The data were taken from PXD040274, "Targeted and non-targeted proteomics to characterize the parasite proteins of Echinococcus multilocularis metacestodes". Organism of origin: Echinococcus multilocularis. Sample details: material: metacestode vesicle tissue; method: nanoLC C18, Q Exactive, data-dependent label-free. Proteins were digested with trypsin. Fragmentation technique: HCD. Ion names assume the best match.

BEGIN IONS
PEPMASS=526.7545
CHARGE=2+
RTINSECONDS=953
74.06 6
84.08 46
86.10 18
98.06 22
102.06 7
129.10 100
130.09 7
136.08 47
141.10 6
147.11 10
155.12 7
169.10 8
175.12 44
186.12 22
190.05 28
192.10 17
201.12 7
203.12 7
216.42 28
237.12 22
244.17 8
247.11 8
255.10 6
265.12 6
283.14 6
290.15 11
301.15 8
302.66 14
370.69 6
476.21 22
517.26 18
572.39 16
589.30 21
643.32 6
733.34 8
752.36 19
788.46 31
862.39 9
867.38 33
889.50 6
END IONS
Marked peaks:
175.12	y1
290.15	y2
476.21	y4
589.30	y5
752.36	y6
867.38	y7
186.12	b2
301.15	b3
169.10	b2-NH3
283.14	b3-H2O
84.08	Imm-K-NH3
86.10	Imm-L/I
102.06	Imm-E
136.08	Imm-Y
Likeliest peptide: GKDYLGEDR (99%)
Mods: none
Theoretical neutral mass: 1051.4934 Da
Mass error: +1.0 ppm
Cleavages seen: 6 of 8
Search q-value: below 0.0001
Species: Echinococcus multilocularis